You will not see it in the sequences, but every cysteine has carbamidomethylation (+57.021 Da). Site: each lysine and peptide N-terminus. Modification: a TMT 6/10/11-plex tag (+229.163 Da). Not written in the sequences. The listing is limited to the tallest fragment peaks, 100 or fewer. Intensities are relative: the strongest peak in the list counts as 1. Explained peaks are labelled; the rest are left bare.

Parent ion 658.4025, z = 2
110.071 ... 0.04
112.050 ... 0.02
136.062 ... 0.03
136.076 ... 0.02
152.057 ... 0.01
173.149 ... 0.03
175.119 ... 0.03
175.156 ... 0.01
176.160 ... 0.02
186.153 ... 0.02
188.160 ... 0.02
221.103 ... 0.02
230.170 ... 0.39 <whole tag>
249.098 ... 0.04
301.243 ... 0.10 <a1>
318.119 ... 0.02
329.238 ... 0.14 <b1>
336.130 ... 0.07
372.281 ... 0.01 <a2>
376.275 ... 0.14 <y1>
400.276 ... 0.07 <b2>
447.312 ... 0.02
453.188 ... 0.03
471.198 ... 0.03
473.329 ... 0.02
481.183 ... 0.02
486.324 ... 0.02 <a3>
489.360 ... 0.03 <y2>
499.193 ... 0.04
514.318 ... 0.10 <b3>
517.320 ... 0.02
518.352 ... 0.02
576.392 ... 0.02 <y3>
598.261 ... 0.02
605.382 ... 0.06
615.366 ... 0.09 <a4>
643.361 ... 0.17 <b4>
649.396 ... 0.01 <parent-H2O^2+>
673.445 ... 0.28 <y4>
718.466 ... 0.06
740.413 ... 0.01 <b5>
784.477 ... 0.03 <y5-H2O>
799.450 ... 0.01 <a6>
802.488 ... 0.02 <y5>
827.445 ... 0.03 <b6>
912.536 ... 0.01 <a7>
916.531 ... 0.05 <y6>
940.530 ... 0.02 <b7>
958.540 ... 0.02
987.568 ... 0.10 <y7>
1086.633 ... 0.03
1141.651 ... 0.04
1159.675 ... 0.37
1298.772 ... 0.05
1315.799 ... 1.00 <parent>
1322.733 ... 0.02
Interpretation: VANEPSLK 0.99
Modifications: only the fixed ones; Molecular formula: C53[13C]8H104N12[15N]2O17; Theoretical neutral mass: 1314.7913 Da; Species: Homo sapiens; Order not fixed by the main ion series: none

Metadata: The sample was sourced from Homo sapiens. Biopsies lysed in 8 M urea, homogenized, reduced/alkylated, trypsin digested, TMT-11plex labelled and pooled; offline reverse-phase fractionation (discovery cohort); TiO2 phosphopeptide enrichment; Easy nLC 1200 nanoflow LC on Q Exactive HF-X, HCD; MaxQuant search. Sample details: material: esophageal biopsy; multiplexed: Barrett's esophagus, paired adjacent normal and non-Barrett's control biopsies. Protease used: trypsin. Instrument | Q Exactive HF-X. Where isotope peaks gave a fragment's charge, it was converted to its singly charged m/z.